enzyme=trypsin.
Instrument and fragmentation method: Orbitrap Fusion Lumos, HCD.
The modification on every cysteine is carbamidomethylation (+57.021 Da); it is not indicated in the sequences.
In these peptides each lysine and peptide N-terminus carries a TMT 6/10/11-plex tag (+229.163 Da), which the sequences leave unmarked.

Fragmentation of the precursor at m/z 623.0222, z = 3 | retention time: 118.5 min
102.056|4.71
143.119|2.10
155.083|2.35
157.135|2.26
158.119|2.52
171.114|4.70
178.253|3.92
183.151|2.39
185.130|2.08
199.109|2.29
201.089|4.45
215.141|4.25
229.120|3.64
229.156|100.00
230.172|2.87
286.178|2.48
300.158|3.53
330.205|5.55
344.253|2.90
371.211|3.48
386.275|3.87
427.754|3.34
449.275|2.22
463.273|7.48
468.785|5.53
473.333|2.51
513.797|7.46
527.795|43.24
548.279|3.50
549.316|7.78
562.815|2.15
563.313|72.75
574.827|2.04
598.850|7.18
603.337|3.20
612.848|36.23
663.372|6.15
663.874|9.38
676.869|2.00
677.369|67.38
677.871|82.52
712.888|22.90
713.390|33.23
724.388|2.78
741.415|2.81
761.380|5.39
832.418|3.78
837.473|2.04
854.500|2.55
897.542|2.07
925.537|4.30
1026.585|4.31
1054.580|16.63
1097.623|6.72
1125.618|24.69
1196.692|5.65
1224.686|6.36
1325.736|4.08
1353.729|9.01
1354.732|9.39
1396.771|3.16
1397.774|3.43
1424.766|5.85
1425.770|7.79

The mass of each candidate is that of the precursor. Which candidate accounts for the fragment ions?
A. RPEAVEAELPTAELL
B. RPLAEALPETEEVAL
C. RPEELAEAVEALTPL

C, RPEELAEAVEALTPL.

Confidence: 99%
Annotated peaks:
| m/z | ion |
|---|---|
| 229.156 | y2 |
| 330.205 | y3 |
| 386.275 | b1 |
| 741.415 | b4 |
| 371.211 | b4++ |
| 854.500 | b5 |
| 427.754 | b5++ |
| 925.537 | b6 |
| 463.273 | b6++ |
| 1054.580 | b7 |
| 527.795 | b7++ |
| 1125.618 | b8 |
| 563.313 | b8++ |
| 1224.686 | b9 |
| 612.848 | b9++ |
| 1353.729 | b10 |
| 677.369 | b10++ |
| 1424.766 | b11 |
| 712.888 | b11++ |
| 724.388 | b4-NH3 |
| 837.473 | b5-NH3 |
| 897.542 | a6 |
| 1026.585 | a7 |
| 1097.623 | a8 |
| 1196.692 | a9 |
| 1325.736 | a10 |
| 1396.771 | a11 |
| 143.119 | int. AV-CO |
| 157.135 | int. LA-CO |
| 171.114 | int. AV |
| 185.130 | int. LA |
| 199.109 | int. TP |
| 201.089 | int. AE |
| 215.141 | int. LT |
| 229.120 | int. VE |
| 286.178 | int. ALT |
| 300.158 | int. EAV |
| 102.056 | immonium E |
| 230.172 | tag ion |
| 677.871 | b10++ isotope |
| 713.390 | b11++ isotope |
| 1354.732 | b10 isotope |
| 1397.774 | a11 isotope |
| 1425.770 | b11 isotope |